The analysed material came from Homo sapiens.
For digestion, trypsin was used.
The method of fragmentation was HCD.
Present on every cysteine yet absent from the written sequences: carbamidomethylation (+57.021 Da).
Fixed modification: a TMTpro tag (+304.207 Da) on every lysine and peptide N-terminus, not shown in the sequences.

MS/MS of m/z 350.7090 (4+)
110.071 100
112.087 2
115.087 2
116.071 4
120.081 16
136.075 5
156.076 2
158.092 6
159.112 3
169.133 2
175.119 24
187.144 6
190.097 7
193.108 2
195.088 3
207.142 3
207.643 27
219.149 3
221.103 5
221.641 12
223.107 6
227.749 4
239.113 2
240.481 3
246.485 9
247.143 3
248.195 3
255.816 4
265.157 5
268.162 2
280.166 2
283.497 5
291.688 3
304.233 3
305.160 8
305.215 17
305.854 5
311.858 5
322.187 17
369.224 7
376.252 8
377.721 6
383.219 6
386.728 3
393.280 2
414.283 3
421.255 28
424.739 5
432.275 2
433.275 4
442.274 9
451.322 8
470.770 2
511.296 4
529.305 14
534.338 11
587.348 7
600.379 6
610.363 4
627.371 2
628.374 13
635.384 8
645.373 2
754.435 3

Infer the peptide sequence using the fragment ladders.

In neutral form, the 4+ precursor at m/z 350.7090 has a mass of 1398.807 Da.

The y series is read from the C-terminus and starts from water plus a proton (19.018):
y1 175.119: +156.101 = R
y2 322.187: +147.068 = F
y3 421.255: +99.068 = V
y4 534.338: +113.083 = L/I
y5 635.384: +101.046 = T
MH+ exceeds the last y ion by 764.43, corresponding to a stretch of undetermined residues

The b ions, taken from the N-terminus, build up from a proton (1.007):
b1 442.274: +441.267 = H with the terminal +304.21
b2 529.305: +87.031 = S
b3 628.374: +99.069 = V

The complement of y 635.384 lies 137.06 from b 628.374: H

The peptide assignment is HSVHTLVFR, for which the calculated mass is 1398.806 Da. The masses do not tell L from I, so that choice is not read from the ladders.

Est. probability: 99%
Fragment assignments: 110.071: imm. H, 112.087: imm. R-NH3, 120.081: imm. F, 158.092: y1-NH3, 175.119: y1, 219.149: internal VF-CO, 221.103: internal HT-H2O, 221.641: b1²⁺, 239.113: internal HT, 247.143: internal VF, 255.816: b4³⁺, 265.157: b2²⁺, 305.160: y2-NH3, 305.215: whole tag, 322.187: y2, 377.721: y6-H2O²⁺, 383.219: b4²⁺, 386.728: y6²⁺, 414.283: a1, 421.255: y3, 424.739: b5-H2O²⁺, 442.274: b1, 470.770: y8-H2O²⁺, 511.296: b2-H2O, 529.305: b2, 534.338: y4, 600.379: a3, 610.363: b3-H2O, 628.374: b3, 635.384: y5, 754.435: y6-H2O